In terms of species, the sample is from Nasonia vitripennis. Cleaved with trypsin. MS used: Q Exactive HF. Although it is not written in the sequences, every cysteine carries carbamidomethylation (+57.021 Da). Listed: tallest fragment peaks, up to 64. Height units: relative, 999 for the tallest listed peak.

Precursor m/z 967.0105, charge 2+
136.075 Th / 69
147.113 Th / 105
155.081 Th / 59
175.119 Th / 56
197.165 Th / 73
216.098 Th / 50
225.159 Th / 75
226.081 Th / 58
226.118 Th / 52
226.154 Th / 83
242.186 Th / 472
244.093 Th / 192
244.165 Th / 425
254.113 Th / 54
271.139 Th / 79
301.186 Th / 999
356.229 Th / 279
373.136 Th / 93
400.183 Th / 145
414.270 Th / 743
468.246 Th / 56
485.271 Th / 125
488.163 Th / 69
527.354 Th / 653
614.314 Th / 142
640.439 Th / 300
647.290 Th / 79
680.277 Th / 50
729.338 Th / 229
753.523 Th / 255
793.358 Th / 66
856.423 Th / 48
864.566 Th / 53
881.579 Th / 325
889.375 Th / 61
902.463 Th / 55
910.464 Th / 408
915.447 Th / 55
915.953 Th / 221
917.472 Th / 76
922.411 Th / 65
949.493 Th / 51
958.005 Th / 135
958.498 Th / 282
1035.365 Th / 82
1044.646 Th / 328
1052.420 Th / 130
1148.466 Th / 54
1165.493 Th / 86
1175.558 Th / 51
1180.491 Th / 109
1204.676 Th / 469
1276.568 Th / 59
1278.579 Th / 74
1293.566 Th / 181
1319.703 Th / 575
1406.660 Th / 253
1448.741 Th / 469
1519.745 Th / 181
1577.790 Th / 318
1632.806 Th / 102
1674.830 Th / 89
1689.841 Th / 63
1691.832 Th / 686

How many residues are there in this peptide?
Number of residues: 16.

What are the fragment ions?
147.113 -> y1 +K, 244.165 -> y2 +P, 301.186 -> y3 +G, 414.270 -> y4 +L, 527.354 -> y5 +I, 640.439 -> y6 +I, 753.523 -> y7 +L, 881.579 -> y8 +Q, 1044.646 -> y9 +Y, 1204.676 -> y10 +C, 1319.703 -> y11 +D, 1448.741 -> y12 +E, 1577.790 -> y13 +E, 1691.832 -> y14 +N, 910.464 -> y15^2 +K, 242.186 -> b2 +LK, 356.229 -> b3 +N, 485.271 -> b4 +E, 614.314 -> b5 +E, 729.338 -> b6 +D, 889.375 -> b7 +C, 1180.491 -> b9 +YQ, 1293.566 -> b10 +L, 647.290 -> b10^2, 1406.660 -> b11 +I, 1519.745 -> b12 +I, 1689.841 -> b14 +LG, 226.154 -> y2-18, 225.159 -> b2-17, 468.246 -> b4-17, 958.005 -> precursor-18^2, 958.498 -> precursor-17^2, 155.081 -> int GP, 216.098 -> int NE-28, 226.081 -> int NE-18, 244.093 -> int NE, 373.136 -> int NEE, 488.163 -> int NEED, 136.075 -> Imm-Y

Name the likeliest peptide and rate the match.
LKNEEDCYQLIILGPK
Certainty: firm, 99%

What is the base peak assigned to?
Ion y3 is the peak at m/z 301.186: the last 3 residues (GPK), charge 1+.

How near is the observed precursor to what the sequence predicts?
Since the calculated m/z is 967.0086, the error works out to +2.0 ppm.

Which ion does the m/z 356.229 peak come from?
The ion b3 accounts for m/z 356.229: the first 3 residues (LKN), charge 1+.